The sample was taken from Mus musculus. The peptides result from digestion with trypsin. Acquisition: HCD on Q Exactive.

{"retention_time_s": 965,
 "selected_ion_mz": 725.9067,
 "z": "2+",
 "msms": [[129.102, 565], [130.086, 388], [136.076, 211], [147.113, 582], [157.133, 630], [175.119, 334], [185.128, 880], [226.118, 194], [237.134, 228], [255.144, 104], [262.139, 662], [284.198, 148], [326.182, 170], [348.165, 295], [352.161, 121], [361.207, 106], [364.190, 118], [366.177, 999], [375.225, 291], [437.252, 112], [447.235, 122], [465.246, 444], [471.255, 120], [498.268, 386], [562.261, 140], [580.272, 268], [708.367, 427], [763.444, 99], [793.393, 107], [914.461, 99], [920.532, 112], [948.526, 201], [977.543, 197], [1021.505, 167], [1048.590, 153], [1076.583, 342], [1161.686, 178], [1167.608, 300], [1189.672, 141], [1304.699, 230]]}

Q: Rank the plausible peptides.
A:
1) AIVPRPEGGAQLDK: high, 99%

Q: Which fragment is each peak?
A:
- y1-18, 129.102
- y1-17, 130.086
- y1, 147.113
- a2, 157.133
- b2, 185.128
- y2, 262.139
- b3, 284.198
- y3, 375.225
- b7, 763.444
- y9, 914.461
- a10, 920.532
- b10, 948.526
- a11, 1048.590
- b11, 1076.583
- y11, 1167.608
- b12, 1189.672
- b13, 1304.699

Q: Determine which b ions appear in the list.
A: b2, b3, b7, b10, b11, b12 and b13.

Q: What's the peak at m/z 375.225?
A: m/z 375.225 represents y3, namely the last 3 residues (LDK), charge 1+.

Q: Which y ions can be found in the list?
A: y1, y2, y3, y9 and y11.